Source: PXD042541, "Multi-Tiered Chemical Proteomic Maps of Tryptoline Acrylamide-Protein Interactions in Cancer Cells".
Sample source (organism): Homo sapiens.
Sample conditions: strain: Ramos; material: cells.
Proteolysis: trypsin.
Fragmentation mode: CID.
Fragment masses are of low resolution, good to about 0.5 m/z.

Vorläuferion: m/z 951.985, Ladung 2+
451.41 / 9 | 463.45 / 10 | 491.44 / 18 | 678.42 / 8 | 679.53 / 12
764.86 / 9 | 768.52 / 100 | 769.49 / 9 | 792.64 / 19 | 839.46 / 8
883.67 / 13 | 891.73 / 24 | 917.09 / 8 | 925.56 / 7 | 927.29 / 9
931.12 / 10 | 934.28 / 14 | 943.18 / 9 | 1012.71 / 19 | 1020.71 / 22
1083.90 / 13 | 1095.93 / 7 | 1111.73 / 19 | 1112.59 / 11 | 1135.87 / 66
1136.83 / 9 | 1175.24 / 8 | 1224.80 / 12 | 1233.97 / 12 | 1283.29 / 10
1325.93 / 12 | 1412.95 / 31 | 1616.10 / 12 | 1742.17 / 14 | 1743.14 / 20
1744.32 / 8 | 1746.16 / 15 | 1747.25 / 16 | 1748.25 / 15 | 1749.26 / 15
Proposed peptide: [+304.2071]-WSTLVEDYGMELR
Match confidence: 99%
Could also be: none
Calculated monoisotopic mass: 1901.9518 Da | Bond coverage: 8 of 12 | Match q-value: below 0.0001 | Organism: Homo sapiens | Observed mass: 1901.955 Da | Residues the ladder does not order: Y8-E11, L12-R13
Explained peaks:
463.45,a1
491.44,b1
679.53,b3
764.86,a4
768.52,y6
769.49,y6 isotope
792.64,b4
883.67,y7
891.73,b5
943.18,precursor-H2O^2+
1012.71,y8
1020.71,b6
1111.73,y9
1112.59,y9 isotope
1135.87,b7
1136.83,b7 isotope
1224.80,y10
1325.93,y11
1412.95,y12
1616.10,b11